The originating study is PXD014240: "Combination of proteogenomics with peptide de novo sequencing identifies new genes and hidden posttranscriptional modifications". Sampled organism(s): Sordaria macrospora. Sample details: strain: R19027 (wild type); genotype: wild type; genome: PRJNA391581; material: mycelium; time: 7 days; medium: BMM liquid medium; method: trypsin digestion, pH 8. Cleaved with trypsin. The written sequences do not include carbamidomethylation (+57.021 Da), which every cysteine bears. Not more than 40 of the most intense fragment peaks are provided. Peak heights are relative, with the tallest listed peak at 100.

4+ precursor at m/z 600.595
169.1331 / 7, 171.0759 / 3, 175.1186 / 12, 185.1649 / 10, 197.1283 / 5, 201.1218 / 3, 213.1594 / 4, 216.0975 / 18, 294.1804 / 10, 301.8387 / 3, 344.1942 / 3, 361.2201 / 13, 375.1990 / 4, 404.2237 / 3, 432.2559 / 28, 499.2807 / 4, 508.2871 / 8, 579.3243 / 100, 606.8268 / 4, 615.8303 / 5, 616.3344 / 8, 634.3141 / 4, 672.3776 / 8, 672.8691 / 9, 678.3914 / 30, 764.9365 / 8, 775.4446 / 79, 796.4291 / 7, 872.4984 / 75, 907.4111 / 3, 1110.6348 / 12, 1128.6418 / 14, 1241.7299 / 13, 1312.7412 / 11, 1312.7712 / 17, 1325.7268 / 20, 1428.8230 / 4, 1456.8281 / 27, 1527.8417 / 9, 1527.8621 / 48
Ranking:
1. TNPDLVRPHLSLLAPPVFASVR 99%
Modifications: none
Calculated mass: 2398.3485 Da
Cleavages seen: 12 of 21
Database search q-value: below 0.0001
Protein match: eIF-2-alpha kinase activator GCN1 (SMACR_07644, A0A8S8ZWV6)
Order not fixed by the main ion series: T1-N2, P3-R7, P8-S11, S20-V21
Annotation:
- PV-CO internal, 169.13
- y1+, 175.12
- LV-CO internal, 185.16
- PV internal, 197.13
- LS internal, 201.12
- LV internal, 213.16
- b2+, 216.10
- PPV internal, 294.18
- y3-NH3+, 344.19
- y3+, 361.22
- y4+, 432.26
- y5+, 579.32
- b11-H2O++, 606.83
- b11++, 615.83
- b12++, 672.38
- y6+, 678.39
- y7+, 775.44
- b7+, 796.43
- y8+, 872.50
- b12-H2O+, 1325.73
- a13+, 1428.82
- b13+, 1456.83
- b14+, 1527.86